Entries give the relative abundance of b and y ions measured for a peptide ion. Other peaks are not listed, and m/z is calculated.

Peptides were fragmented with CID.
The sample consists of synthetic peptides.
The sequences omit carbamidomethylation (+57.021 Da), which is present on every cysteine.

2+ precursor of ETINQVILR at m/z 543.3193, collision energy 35
175.119;143[y1] 231.098;29[b2]
288.203;1000[y2] 314.711;8[y5(2+)]
344.182;12[b3] 371.732;101[y6(2+)]
401.287;999[y3] 428.274;170[y7(2+)]
458.225;98[b4] 478.798;18[y8(2+)]
500.355;644[y4] 586.283;33[b5]
628.414;229[y5] 685.352;36[b6]
742.457;334[y6] 798.436;45[b7]
855.541;105[y7] 911.520;22[b8]
956.589;2[y8]

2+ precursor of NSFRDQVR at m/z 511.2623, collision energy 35
175.119;223[y1] 202.082;41[b2]
253.130;1[b4(2+)] 259.140;4[y4(2+)]
274.187;38[y2] 310.643;1[b5(2+)]
337.191;13[y5(2+)] 349.151;33[b3]
374.672;18[b6(2+)] 402.246;948[y3]
410.725;117[y6(2+)] 424.206;18[b7(2+)]
454.241;62[y7(2+)] 505.252;125[b4]
517.273;85[y4] 620.279;1000[b5]
673.374;8[y5] 748.337;104[b6]
820.442;78[y6] 847.406;324[b7]
907.474;2[y7]

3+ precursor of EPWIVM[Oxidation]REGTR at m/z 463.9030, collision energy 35
167.098;1[y3(2+)] 175.119;2[y1]
227.103;4[b2] 276.167;2[y2]
309.670;67[y5(2+)] 333.188;19[y3]
383.187;307[y6(2+)] 432.721;1000[y7(2+)]
462.231;1[y4] 489.263;173[y8(2+)]
526.266;1[b4] 529.260;1[b8(2+)]
557.771;1[b9(2+)] 582.303;273[y9(2+)]
608.295;26[b10(2+)] 618.332;2[y5]
625.334;2[b5] 765.367;1[y6]
772.370;1[b6] 864.436;1[y7]
977.520;1[y8]

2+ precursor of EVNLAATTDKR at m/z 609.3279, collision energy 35
175.119;44[y1] 229.118;33[b2]
303.214;845[y2] 310.672;10[y5(2+)]
343.161;194[b3] 346.190;9[y6(2+)]
381.709;47[y7(2+)] 418.241;42[y3]
438.251;220[y8(2+)] 456.245;96[b4]
495.272;306[y9(2+)] 519.289;123[y4]
522.272;3[b10(2+)] 527.282;113[b5]
544.807;123[y10(2+)] 598.320;62[b6]
620.336;327[y5] 691.373;884[y6]
699.367;47[b7] 762.410;1000[y7]
800.415;16[b8] 875.495;171[y8]
915.442;190[b9] 989.537;175[y9]
1043.537;8[b10] 1088.606;2[y10]

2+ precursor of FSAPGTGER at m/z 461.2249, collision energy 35
175.119;6[y1] 235.108;117[b2]
260.130;12[y5(2+)] 304.162;4[y2]
306.145;84[b3] 308.656;229[y6(2+)]
344.175;481[y7(2+)] 361.183;41[y3]
387.691;4[y8(2+)] 403.198;17[b4]
519.252;47[y5] 561.267;16[b6]
616.305;1000[y6] 618.288;17[b7]
687.342;331[y7] 747.331;6[b8]
774.374;52[y8]

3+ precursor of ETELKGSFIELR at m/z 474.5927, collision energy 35
175.119;31[y1] 209.126;18[y3(2+)]
231.098;12[b2] 265.668;342[y4(2+)]
288.203;228[y2] 329.674;4[b6(2+)]
339.203;154[y5(2+)] 360.140;4[b3]
373.190;4[b7(2+)] 411.229;42[y7(2+)]
417.246;1000[y3] 446.724;19[b8(2+)]
503.266;3[b9(2+)] 530.330;448[y4]
531.819;222[y9(2+)] 567.787;8[b10(2+)]
596.340;111[y10(2+)] 601.319;8[b5]
624.330;7[b11(2+)] 677.398;106[y5]
745.373;5[b7] 764.430;6[y6]
821.452;26[y7] 892.441;3[b8]

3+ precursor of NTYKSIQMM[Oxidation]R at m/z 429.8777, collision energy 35
175.119;35[y1] 216.098;202[b2]
227.101;37[y3(2+)] 254.132;8[b4(2+)]
291.130;73[y4(2+)] 322.154;56[y2]
354.190;23[b6(2+)] 379.161;34[b3]
391.188;96[y6(2+)] 418.219;477[b7(2+)]
453.195;184[y3] 455.236;130[y7(2+)]
507.256;57[b4] 536.768;1000[y8(2+)]
557.257;17[b9(2+)] 581.253;120[y4]
587.291;153[y9(2+)] 594.288;86[b5]
694.337;4[y5] 707.372;28[b6]
781.370;8[y6] 835.431;6[b7]